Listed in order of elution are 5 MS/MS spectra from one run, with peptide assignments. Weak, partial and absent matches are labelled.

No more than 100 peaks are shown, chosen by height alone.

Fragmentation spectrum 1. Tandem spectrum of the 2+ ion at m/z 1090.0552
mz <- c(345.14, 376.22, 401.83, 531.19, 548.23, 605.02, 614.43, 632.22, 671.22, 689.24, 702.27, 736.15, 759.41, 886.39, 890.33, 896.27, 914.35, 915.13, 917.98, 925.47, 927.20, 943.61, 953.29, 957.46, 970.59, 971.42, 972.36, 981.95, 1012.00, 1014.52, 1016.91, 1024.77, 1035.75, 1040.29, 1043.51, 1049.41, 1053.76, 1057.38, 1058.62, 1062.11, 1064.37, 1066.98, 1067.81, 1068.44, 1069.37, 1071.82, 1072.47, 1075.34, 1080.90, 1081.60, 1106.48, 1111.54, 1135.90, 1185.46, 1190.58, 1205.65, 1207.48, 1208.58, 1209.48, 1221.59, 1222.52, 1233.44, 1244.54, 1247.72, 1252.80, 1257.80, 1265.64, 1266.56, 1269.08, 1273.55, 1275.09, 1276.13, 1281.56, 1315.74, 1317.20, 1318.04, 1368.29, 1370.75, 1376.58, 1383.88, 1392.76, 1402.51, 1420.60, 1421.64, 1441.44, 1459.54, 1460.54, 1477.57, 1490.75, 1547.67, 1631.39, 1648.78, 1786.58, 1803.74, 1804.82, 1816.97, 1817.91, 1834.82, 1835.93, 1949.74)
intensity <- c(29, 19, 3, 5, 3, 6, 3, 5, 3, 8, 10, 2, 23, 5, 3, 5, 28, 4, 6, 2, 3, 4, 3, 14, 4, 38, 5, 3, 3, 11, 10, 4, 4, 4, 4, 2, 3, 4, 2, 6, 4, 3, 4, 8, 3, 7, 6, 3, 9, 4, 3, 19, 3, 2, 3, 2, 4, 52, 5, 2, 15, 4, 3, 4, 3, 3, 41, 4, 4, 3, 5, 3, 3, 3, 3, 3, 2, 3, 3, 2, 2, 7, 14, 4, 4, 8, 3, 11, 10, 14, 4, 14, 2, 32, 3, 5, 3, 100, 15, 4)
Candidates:
* (+229.16)-N(+0.98)GETGPQGPPGPTGPGGDK(+229.16) (99%)
Modifications: a TMT 6/10/11-plex tag on the N-terminus, deamidation on N1 and a TMT 6/10/11-plex tag on K19 | Theoretical neutral mass: 2178.0959 Da | Precursor neutral mass: 2178.096 Da
Ions assigned: 345.14 is b1 | 376.22 is y1 | 548.23 is y3 | 632.22 is b4 | 671.22 is b5-H2O | 689.24 is b5 | 702.27 is y5 | 759.41 is y6 | 886.39 is a7 | 896.27 is b7-H2O | 914.35 is b7 | 917.98 is y18 2+ | 953.29 is b8-H2O | 957.46 is y8 | 971.42 is b8 | 972.36 is b8 isotope | 1014.52 is y9 | 1068.44 is b9 | 1069.37 is b9 isotope | 1080.90 is p-H2O 2+ | 1111.54 is y10 | 1190.58 is y11-H2O | 1208.58 is y11 | 1209.48 is y11 isotope | 1222.52 is b11 | 1265.64 is y12 | 1266.56 is y12 isotope | 1376.58 is y13-NH3 | 1402.51 is b13-H2O | 1420.60 is b13 | 1421.64 is b13 isotope | 1459.54 is b14-H2O | 1477.57 is b14 | 1490.75 is y14 | 1547.67 is y15 | 1648.78 is y16 | 1803.74 is b18 | 1804.82 is b18 isotope | 1834.82 is y18 | 1835.93 is y18 isotope

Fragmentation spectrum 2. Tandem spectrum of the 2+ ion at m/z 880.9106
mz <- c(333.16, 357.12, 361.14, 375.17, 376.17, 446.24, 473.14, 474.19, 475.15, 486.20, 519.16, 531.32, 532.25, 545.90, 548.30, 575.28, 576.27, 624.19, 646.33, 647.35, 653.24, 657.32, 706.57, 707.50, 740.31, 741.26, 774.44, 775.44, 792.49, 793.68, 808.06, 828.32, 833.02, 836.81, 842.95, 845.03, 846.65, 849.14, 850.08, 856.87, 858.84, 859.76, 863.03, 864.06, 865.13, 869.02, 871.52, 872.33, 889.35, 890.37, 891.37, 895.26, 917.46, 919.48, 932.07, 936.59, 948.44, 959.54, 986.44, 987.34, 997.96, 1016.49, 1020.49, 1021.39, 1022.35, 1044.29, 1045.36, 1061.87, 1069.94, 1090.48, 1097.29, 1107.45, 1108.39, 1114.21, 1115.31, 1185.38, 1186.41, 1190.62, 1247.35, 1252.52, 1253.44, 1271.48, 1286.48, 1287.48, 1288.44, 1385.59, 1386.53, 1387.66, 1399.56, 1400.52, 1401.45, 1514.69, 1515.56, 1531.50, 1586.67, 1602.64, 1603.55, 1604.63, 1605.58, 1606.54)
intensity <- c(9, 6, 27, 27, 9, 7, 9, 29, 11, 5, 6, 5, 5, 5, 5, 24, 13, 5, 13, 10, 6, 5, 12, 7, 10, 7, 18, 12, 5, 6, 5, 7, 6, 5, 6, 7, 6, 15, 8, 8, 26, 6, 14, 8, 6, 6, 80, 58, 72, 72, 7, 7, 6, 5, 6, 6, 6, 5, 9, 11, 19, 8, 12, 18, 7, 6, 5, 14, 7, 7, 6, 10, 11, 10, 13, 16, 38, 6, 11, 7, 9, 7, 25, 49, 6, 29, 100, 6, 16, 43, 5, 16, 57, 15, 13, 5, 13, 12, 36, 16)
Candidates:
* (+229.16)-MLTAQ(+0.98)DMSYDEAR (75%)
* (+229.16)-MLTAQDMSYDEAR with an M+1 precursor (5%)
The 1 Da shift has two readings: isotope or deamidation.
Precursor neutral mass: 1759.807 Da
Ions assigned for the first candidate: 333.16 is a1 | 357.12 is y3-H2O | 361.14 is b1 | 375.17 is y3 | 376.17 is y3 isotope | 446.24 is a2 | 473.14 is y4-NH3 | 474.19 is b2 | 475.15 is b2 isotope | 575.28 is b3 | 646.33 is b4 | 653.24 is y5 | 740.31 is y6 | 890.37 is b6 | 891.37 is b6 isotope | 986.44 is y8 | 1021.39 is b7 | 1022.35 is b7 isotope | 1090.48 is b8-H2O | 1097.29 is y9-H2O | 1108.39 is b8 | 1115.31 is y9 | 1186.41 is y10 | 1253.44 is b9-H2O | 1271.48 is b9 | 1287.48 is y11 | 1288.44 is y11 isotope | 1386.53 is b10 | 1387.66 is b10 isotope | 1400.52 is y12 | 1401.45 is y12 isotope | 1515.56 is b11 | 1586.67 is b12

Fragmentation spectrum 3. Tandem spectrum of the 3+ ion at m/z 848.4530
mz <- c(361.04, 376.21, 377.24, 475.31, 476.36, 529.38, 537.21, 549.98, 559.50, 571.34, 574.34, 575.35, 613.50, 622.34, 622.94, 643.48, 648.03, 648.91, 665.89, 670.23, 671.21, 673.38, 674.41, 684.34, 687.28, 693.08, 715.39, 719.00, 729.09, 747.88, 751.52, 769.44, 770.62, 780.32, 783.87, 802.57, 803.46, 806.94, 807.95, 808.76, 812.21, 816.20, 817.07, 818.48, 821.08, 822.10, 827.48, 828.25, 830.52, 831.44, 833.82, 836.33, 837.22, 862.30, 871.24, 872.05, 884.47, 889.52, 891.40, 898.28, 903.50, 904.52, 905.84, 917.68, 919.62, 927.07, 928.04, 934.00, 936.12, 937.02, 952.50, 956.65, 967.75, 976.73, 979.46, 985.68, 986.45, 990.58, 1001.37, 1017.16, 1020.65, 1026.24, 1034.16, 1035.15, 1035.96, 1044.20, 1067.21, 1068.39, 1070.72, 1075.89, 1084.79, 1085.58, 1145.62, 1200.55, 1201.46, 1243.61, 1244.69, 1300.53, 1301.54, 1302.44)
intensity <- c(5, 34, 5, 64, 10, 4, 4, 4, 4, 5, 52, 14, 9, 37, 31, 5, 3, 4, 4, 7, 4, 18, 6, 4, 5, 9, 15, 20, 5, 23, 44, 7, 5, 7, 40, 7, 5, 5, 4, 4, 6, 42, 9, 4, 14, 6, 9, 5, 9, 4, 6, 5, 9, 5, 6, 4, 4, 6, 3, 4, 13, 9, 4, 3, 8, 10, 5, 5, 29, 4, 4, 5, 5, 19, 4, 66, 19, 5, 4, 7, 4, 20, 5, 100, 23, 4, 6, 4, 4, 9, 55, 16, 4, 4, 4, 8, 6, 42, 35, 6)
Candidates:
* VTTVASHTSDSDVPSGVTEVVVK(+229.16) (99%)
Modifications: a TMT 6/10/11-plex tag on K23 | Theoretical neutral mass: 2542.3329 Da | Precursor neutral mass: 2542.337 Da
Ions assigned: 376.21 is y1 | 377.24 is y1 isotope | 475.31 is y2 | 476.36 is y2 isotope | 574.34 is y3 | 575.35 is y3 isotope | 622.34 is y10 2+ | 673.38 is y4 | 674.41 is y4 isotope | 802.57 is y5 | 821.08 is b17 2+ | 830.52 is y14 2+ | 884.47 is b9 | 903.50 is y6 | 904.52 is y6 isotope | 927.07 is b19-H2O 2+ | 936.12 is b19 2+ | 985.68 is b20 2+ | 1026.24 is b21-H2O 2+ | 1035.15 is b21 2+ | 1084.79 is b22 2+ | 1243.61 is y10 | 1244.69 is y10 isotope | 1300.53 is b13 | 1301.54 is b13 isotope

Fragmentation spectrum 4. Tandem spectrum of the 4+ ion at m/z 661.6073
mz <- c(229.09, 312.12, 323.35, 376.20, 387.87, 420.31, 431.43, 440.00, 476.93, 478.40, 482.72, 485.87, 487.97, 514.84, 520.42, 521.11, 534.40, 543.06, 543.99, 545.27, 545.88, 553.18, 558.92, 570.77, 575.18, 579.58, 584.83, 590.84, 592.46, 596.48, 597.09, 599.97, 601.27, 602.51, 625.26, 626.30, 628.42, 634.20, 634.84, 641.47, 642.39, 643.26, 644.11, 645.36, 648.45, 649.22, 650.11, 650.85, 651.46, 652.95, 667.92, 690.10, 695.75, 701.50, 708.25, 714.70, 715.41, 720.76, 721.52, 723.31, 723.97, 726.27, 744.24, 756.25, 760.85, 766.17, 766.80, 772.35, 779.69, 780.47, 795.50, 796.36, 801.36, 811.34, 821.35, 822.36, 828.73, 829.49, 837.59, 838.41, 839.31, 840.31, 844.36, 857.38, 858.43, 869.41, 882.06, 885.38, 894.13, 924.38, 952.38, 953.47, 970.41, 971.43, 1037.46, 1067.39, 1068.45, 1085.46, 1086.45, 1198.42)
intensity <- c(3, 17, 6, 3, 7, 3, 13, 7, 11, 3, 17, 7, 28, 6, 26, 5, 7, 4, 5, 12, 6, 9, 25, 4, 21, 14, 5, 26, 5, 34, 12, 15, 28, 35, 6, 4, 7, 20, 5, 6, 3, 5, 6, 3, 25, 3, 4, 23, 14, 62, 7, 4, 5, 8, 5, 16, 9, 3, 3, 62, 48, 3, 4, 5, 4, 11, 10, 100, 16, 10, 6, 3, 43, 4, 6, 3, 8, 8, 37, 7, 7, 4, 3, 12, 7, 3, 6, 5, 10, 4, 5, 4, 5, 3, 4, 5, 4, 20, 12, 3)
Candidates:
* EISPDTTLLDLQNNDISELRK(+229.16) (99%)
Modifications: a TMT 6/10/11-plex tag on K21 | Theoretical neutral mass: 2642.3966 Da | Precursor neutral mass: 2642.400 Da
Ions assigned: 312.12 is b3-H2O | 376.20 is y1 | 431.43 is y5 2+ | 482.72 is y10 3+ | 487.97 is y6 2+ | 520.42 is y11 3+ | 545.27 is y7 2+ | 558.92 is y12 3+ | 596.48 is y13 3+ | 599.97 is b11 2+ | 602.51 is y8 2+ | 625.26 is b6-H2O | 634.20 is y14 3+ | 643.26 is b6 | 701.50 is y16 3+ | 723.31 is y10 2+ | 744.24 is b7 | 772.35 is y18 3+ | 801.36 is y19 3+ | 837.59 is y12 2+ | 857.38 is b8 | 858.43 is b8 isotope | 894.13 is y13 2+ | 970.41 is b9 | 971.43 is b9 isotope | 1085.46 is b10 | 1086.45 is b10 isotope

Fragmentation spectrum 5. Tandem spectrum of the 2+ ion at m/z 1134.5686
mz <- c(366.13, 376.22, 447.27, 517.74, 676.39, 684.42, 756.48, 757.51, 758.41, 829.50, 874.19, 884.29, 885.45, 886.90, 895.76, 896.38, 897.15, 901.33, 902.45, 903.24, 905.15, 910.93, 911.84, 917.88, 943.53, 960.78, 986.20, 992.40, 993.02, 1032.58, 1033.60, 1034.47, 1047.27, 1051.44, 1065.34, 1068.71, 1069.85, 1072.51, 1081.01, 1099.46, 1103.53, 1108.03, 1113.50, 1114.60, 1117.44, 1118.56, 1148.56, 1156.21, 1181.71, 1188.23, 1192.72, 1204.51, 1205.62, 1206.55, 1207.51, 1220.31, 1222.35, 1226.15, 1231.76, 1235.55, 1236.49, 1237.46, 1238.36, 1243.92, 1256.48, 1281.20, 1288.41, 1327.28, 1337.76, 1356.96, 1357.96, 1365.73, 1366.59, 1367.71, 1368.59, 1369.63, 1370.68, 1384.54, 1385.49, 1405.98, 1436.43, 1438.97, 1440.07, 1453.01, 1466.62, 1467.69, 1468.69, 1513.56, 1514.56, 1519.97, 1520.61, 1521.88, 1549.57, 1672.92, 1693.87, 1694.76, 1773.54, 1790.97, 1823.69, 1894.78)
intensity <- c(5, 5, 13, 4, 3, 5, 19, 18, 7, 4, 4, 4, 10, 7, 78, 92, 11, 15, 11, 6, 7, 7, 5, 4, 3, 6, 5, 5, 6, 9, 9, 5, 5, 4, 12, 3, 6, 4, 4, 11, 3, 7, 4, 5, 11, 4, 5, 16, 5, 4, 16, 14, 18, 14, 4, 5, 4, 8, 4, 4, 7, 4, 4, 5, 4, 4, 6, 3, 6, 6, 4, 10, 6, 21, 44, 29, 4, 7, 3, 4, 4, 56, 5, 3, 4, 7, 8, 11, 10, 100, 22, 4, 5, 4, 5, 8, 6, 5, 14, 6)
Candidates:
* FSDEPPEVYGDFEPLVAK(+229.16) (99%)
Modifications: a TMT 6/10/11-plex tag on K18 | Theoretical neutral mass: 2267.1201 Da | Precursor neutral mass: 2267.123 Da
Ions assigned: 376.22 is y1 | 447.27 is y2 | 684.42 is y10 2+ | 756.48 is y5 | 885.45 is y6 | 895.76 is y14 2+ | 901.33 is b8 | 902.45 is b8 isotope | 1032.58 is y7 | 1103.53 is b10-H2O | 1204.51 is y9 | 1236.49 is b11 | 1237.46 is b11 isotope | 1367.71 is y10 | 1694.76 is a15

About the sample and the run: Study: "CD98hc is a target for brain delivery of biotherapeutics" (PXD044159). Sample origin: Homo sapiens. Enzyme: trypsin. The peptide ions were fragmented by CID; the mass spectrometer was Orbitrap Fusion. MS2 resolution: low (0.5 m/z tolerance).